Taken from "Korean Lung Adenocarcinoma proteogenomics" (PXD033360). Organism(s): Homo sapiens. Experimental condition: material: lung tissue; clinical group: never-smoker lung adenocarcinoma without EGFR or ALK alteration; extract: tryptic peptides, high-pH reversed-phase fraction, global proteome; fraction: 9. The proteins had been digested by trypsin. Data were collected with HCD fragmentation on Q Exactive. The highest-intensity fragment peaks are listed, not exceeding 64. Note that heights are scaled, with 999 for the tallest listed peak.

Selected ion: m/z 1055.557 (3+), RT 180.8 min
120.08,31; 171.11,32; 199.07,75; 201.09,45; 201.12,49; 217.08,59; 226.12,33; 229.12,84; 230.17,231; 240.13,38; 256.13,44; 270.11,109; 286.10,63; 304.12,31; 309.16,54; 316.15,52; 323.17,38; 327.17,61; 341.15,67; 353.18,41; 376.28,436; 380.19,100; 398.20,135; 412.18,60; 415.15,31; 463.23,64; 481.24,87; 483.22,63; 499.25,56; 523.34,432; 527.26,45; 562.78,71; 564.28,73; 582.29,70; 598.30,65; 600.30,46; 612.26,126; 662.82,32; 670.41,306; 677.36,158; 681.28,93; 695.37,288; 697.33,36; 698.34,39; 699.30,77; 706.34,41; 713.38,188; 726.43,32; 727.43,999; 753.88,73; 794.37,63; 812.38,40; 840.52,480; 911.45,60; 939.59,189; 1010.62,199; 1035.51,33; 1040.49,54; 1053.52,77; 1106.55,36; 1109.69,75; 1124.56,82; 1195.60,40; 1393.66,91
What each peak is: 727.43 y4+, 840.52 y5+, 376.28 y1+, 523.34 y2+, 670.41 y3+, 695.37 b8-H2O+, 230.17 cleaved tag, 1010.62 y7+, 939.59 y6+, 713.38 b8+, 398.20 b5+, 270.11 int PDG, 380.19 b5-H2O+, 1393.66 b16-H2O+, 481.24 b6-H2O+, 229.12 int VE, 1124.56 b13+, 1053.52 b12+, 1109.69 y8+, 199.07 int ES-H2O, 582.29 b7-H2O+, 341.15 int PDGA, 483.22 int PDGAAA, 286.10 int ESS-H2O, 327.17 b4+, 412.18 int PDGAA, 217.08 int ES, 499.25 b6+, 309.16 b4-H2O+, 316.15 int VES, 201.12 int SL, 600.30 b7+, 201.09 int AE, 256.13 b3+, 1195.60 b14+, 240.13 int PAA, 1106.55 b13-H2O+, 1035.51 b12-H2O+, 226.12 int GPA, 171.11 int VA, 120.08 imm(F), 304.12 int ESS
First choice: TGPAATTLPDGAAAESLVESSEVAVIGFFK[TMT6plex] [secure]
Modifications: a TMT 6/10/11-plex tag on K30
Explained intensity: 81%
Bonds covered: 17 of 29
Observed mass: 3163.649 Da